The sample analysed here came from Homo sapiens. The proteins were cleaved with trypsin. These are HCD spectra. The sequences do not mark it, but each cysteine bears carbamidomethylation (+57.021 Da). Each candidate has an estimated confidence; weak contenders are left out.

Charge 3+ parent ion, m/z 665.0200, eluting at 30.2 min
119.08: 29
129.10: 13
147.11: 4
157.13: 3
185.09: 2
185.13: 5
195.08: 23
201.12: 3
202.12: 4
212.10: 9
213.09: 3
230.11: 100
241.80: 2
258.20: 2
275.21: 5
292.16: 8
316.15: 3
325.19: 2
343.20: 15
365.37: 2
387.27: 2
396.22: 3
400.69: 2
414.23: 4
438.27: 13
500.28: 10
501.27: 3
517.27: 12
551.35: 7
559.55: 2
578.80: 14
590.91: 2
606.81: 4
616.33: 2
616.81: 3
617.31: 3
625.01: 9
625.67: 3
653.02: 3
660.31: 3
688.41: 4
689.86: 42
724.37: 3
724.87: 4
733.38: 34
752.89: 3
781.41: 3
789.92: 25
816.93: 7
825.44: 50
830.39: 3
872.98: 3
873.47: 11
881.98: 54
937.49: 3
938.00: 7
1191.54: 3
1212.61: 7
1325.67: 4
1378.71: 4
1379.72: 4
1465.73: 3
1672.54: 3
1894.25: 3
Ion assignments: 147.11 -> y1+ +K; 275.21 -> y2+ +K; 438.27 -> y3+ +Y; 551.35 -> y4+ +I; 688.41 -> y5+ +H; 1378.71 -> y11+; 689.86 -> y11++; 733.38 -> y12++ +S; 789.92 -> y13++ +L; 881.98 -> y15++ +IA; 230.11 -> b2+ +TQ; 343.20 -> b3+ +I; 414.23 -> b4+ +A; 825.44 -> b8+; 129.10 -> y1-H2O+; 724.37 -> y12-H2O++; 781.41 -> y13-NH3++; 816.93 -> y14-NH3++; 872.98 -> y15-H2O++; 873.47 -> y15-NH3++; 937.49 -> y16-NH3++; 212.10 -> b2-H2O+; 213.09 -> b2-NH3+; 325.19 -> b3-H2O+; 396.22 -> b4-H2O+; 202.12 -> a2+; 157.13 -> int(IA-CO); 185.09 -> int(SP); 185.13 -> int(IA); 201.12 -> int(LS); 292.16 -> int(YK); 724.87 -> y12-H2O++ 13C; 938.00 -> y16-NH3++ 13C; 1379.72 -> y11+ 13C
Proposed peptide: TQIALSPNNHEVHIYKK picked at isotope +1 (high, 90%)
Chemical formula: C89H142N26O26; Theoretical neutral mass: 1991.0589 Da; Matched intensity: 73%; Bond coverage: 11 of 16; From protein: Actin-related protein 2/3 complex subunit 1A (ARPC1A, Q92747); Residues: 21-37; Residues whose order the peaks leave open: T1-Q2, P7-N8, N9-V12